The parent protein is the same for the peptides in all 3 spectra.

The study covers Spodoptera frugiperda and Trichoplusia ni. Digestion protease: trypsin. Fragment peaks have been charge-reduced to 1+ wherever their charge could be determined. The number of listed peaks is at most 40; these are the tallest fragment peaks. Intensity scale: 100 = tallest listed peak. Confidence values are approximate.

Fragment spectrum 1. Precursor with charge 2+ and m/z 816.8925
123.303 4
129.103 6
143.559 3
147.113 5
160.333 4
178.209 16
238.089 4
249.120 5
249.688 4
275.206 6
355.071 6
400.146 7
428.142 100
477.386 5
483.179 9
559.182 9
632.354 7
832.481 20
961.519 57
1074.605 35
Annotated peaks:
  147.113 y1 +K
  275.206 y2 +K
  632.354 y5 +LED
  832.481 y7 +SL
  961.519 y8 +E
  1074.605 y9 +I
  428.142 b4
  559.182 b5 +M
  129.103 y1-H2O
  400.146 a4
Peptide candidates:
1) (pyro)-QSNDMIESLLEDKK | 99%

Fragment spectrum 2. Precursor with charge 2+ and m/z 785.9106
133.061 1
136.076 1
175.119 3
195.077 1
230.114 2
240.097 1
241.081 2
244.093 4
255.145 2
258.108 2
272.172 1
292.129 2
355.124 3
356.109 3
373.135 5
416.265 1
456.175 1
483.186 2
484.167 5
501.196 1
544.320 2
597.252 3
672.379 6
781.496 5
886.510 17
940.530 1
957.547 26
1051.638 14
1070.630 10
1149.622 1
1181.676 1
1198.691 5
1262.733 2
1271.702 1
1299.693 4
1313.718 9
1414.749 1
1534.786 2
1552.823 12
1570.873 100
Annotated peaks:
  175.119 y1 +R
  416.265 y3 +QL
  544.320 y4 +Q
  672.379 y5 +Q
  886.510 y7 +TL
  957.547 y8 +A
  1070.630 y9 +L
  1198.691 y10 +Q
  1313.718 y11 +D
  258.108 b2 +QE
  373.135 b3 +D
  501.196 b4 +Q
  940.530 y8-NH3
  240.097 b2-H2O
  241.081 b2-NH3
  355.124 b3-H2O
  356.109 b3-NH3
  483.186 b4-H2O
  484.167 b4-NH3
  597.252 b5-NH3
  230.114 a2
  244.093 internal DQ
Peptide candidates:
1) QEDQLATLQQQLR | 99%

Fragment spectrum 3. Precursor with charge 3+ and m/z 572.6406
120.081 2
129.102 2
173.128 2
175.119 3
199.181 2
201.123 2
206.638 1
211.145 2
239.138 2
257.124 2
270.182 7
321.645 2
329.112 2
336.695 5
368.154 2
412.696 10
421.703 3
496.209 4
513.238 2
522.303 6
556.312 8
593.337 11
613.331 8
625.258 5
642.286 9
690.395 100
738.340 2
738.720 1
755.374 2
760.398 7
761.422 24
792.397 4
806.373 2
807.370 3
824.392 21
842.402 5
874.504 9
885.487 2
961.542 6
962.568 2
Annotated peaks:
  175.119 y1 +R
  522.303 y4 +TFV
  593.337 y5 +A
  690.395 y6 +P
  761.422 y7 +A
  874.504 y8 +L
  961.542 y9 +S
  257.124 b2 +QQ
  513.238 b4 +QQ
  642.286 b5 +E
  755.374 b6 +L
  842.402 b7 +S
  336.695 y6-H2O++
  368.154 b3-NH3
  496.209 b4-NH3
  625.258 b5-NH3
  738.340 b6-NH3
  824.392 b7-H2O
  173.128 internal LS-CO
  201.123 internal LS
  120.081 imm. F
Peptide candidates:
1) QQQQELSLAPATFVR | 99%

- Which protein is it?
  Rab GTPase-binding effector protein 1 isoform X1 (LOC113502180, A0A7E5WFD3, Trichoplusia ni).

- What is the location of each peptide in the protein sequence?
  QQQQELSLAPATFVR (126-140), QEDQLATLQQQLR (405-417), QSNDMIESLLEDKK (442-455).

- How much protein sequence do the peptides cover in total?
  42 out of 585 residues (7%).